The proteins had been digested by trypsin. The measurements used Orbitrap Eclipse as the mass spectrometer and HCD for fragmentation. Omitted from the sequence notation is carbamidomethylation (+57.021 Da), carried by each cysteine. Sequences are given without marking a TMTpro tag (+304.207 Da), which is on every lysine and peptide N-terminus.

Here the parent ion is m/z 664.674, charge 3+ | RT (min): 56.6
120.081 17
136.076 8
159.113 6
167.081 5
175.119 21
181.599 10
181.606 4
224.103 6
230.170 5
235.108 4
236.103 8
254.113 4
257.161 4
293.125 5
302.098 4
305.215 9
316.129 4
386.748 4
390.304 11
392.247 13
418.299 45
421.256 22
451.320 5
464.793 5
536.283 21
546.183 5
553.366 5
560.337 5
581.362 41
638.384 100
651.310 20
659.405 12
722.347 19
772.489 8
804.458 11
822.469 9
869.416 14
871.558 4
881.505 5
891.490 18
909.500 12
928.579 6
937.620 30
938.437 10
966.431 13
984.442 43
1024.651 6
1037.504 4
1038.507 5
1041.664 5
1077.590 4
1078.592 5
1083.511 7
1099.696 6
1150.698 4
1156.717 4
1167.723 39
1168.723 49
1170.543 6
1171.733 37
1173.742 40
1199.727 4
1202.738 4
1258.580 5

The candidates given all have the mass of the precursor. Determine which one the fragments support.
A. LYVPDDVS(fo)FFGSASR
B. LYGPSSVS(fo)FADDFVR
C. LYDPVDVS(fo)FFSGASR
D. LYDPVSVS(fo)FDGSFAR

B - LYGPSSVS(fo)FADDFVR. Matched b and y ions stand at 3 for A, 14 for B, 3 for C and 4 for D.

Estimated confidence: fairly high
Labelled peaks: imm. F at 120.081, imm. Y at 136.076, y1 at 175.119, y2-NH3 at 257.161, internal ADD at 302.098, intact tag at 305.215, a1 at 390.304, b1 at 418.299, y3 at 421.256, y4 at 536.283, a2 at 553.366, b2 at 581.362, b3 at 638.384, y5 at 651.310, y6 at 722.347, b5-H2O at 804.458, b5 at 822.469, y7 at 869.416, a6 at 881.505, b6-H2O at 891.490, b6 at 909.500, y8-H2O at 966.431, y8 at 984.442, y9 at 1083.511, y10 at 1170.543